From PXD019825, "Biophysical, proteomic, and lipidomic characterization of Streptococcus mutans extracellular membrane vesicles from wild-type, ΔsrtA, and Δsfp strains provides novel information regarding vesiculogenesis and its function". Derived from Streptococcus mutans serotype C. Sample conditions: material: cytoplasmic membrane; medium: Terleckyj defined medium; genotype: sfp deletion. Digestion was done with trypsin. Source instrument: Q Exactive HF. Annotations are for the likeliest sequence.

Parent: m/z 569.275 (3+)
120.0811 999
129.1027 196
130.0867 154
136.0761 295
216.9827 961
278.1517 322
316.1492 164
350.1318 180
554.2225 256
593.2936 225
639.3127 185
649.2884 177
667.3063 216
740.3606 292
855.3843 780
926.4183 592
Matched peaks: 120.0811 Imm-F, 129.1027 y1-H2O, 130.0867 y1-NH3, 136.0761 Imm-Y, 278.1517 y2, 316.1492 int SDL, 350.1318 int GYE, 554.2225 b5, 593.2936 y5, 639.3127 a6, 649.2884 b6-H2O, 667.3063 b6, 740.3606 y6, 855.3843 y7, 926.4183 y8
Best candidate: FGGYELLADFSDLMK
Certainty: 99%
Calculated monoisotopic mass: 1704.8069 Da; Intensity explained: 84%; Bond coverage: 7 of 14; Observed mass: 1704.803 Da; Residues whose order the peaks leave open: F1-E5, S11-L13, M14-K15